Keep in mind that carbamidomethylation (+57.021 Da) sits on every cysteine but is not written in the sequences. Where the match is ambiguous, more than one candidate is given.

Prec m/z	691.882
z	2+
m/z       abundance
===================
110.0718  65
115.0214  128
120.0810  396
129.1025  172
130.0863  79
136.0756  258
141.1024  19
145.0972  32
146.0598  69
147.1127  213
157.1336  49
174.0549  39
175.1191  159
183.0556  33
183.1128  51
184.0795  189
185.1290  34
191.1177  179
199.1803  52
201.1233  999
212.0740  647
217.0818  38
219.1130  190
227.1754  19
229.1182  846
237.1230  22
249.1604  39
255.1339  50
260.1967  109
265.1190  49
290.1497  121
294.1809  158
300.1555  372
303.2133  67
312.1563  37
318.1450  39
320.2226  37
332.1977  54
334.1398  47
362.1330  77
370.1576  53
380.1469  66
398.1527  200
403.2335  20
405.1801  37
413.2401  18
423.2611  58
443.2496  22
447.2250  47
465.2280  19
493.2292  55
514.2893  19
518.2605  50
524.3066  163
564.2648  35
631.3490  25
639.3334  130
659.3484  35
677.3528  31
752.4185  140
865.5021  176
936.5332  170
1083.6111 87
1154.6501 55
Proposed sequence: DLAFALIDTYIK
Probability: 99%
PTMs: none; Share of listed intensity explained: 71%; Measured neutral mass: 1381.749 Da; Order taken from the database: D1-L2
Interpreted peaks:
147.1127 y1
260.1967 y2
423.2611 y3
524.3066 y4
639.3334 y5
752.4185 y6
865.5021 y7
936.5332 y8
1083.6111 y9
1154.6501 y10
229.1182 b2
300.1555 b3
447.2250 b4
518.2605 b5
631.3490 b6
129.1025 y1-18
130.0863 y1-17
201.1233 a2
157.1336 internal-LA-28
185.1290 internal-LA
191.1177 internal-AF-28
199.1803 internal-LI-28
217.0818 internal-DT
219.1130 internal-AF
227.1754 internal-LI
237.1230 internal-TY-28
265.1190 internal-TY
290.1497 internal-AFA
332.1977 internal-LAF
362.1330 internal-DTY-18
380.1469 internal-DTY
403.2335 internal-LAFA
413.2401 internal-ALID
443.2496 internal-LIDT
493.2292 internal-IDTY
120.0810 imm F
136.0756 imm Y

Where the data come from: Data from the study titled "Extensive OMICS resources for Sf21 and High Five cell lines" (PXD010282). Organisms in this study: Spodoptera frugiperda and Trichoplusia ni. Sample conditions: strain: Sf21; material: cells; extract: tryptic peptides, high pH reversed-phase prefractionated; method: MaxQuant Andromeda peak list, HCD FTMS. Protein cleavage by trypsin. These are deconvoluted peaks, so an ion of higher charge, the precursor included, can appear at its 1+ m/z.